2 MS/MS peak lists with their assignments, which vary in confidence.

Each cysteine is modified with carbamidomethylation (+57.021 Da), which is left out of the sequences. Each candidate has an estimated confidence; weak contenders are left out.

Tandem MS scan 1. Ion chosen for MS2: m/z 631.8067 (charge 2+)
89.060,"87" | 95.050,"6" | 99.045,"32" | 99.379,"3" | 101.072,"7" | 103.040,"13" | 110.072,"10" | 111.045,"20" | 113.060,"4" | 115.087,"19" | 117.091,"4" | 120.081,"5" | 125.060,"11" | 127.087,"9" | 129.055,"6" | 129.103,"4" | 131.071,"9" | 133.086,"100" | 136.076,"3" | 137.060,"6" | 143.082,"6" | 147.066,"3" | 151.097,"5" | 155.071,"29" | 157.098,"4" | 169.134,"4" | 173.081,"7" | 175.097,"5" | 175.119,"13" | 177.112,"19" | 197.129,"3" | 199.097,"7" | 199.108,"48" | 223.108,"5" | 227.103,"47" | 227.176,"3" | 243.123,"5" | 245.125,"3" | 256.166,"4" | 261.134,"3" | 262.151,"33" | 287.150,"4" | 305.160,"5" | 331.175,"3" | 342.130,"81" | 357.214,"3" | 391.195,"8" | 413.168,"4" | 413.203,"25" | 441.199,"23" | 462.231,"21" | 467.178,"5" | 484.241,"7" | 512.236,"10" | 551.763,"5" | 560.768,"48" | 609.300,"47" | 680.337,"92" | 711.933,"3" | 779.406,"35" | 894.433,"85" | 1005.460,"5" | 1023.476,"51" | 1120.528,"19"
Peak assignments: y1 = 175.119; y2 = 262.151; y3 = 391.195; y4 = 462.231; y5 = 609.300; y6 = 680.337; y7 = 779.406; y8 = 894.433; y9 = 1023.476; y9^2 = 512.236; y10 = 1120.528; y10^2 = 560.768; b1 = 143.082; y2-17 = 245.125; y9-18 = 1005.460; y10-18^2 = 551.763; a1 = 115.087; int(PE-28) = 199.108; int(PE) = 227.103; int(PED) = 342.130; int(PEDV) = 441.199; Imm-F = 120.081
First choice: [Carbamyl]-VPEDVAFAESR (medium, 80%); else other (very low, 20%)

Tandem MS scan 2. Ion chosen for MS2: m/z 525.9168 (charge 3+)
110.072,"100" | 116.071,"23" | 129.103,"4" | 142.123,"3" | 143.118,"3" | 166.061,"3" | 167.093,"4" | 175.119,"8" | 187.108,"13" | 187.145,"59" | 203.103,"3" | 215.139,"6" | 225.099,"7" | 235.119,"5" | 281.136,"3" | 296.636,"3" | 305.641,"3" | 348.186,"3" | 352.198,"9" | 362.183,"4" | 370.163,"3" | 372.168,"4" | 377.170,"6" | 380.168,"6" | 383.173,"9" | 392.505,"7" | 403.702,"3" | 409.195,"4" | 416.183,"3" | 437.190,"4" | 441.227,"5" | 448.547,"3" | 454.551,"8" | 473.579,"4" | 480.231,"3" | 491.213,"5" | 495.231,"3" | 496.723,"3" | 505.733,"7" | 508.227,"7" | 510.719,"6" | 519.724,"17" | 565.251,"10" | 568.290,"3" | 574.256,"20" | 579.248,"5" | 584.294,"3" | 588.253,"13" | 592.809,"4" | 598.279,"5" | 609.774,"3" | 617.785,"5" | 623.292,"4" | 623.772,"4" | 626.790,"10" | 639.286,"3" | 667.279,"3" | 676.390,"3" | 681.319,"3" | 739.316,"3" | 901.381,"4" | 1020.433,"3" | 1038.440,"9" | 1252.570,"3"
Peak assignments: y1 = 116.071; y2 = 187.108; y6 = 495.231; y8 = 623.292; b2 = 215.139; b3 = 352.198; b6^2 = 362.183; b12^2 = 598.279; b13 = 1252.570; b13^2 = 626.790; b5-18 = 568.290; b7-18^2 = 403.702; b13-18^2 = 617.785; a2 = 187.145; int(HS) = 225.099; int(HSF) = 372.168; Imm-H = 110.072
First choice: TIHSFHTEGAGGGHAP (high, 99%)

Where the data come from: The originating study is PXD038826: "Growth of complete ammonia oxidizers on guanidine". Organism(s): Candidatus Nitrospira inopinata. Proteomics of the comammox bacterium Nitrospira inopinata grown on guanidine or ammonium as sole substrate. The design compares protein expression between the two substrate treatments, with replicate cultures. Cells lysed in urea/thiourea, reduced with DTT, alkylated with iodoacetamide, trypsin digested, desalted on C18 ZipTips; nanoLC-MS on Q Exactive HF, Orbitrap MS 350-1550 m/z at 120,000 resolution. Digestion was done with trypsin. For these measurements the instrument was Q Exactive HF and fragmentation was done by HCD.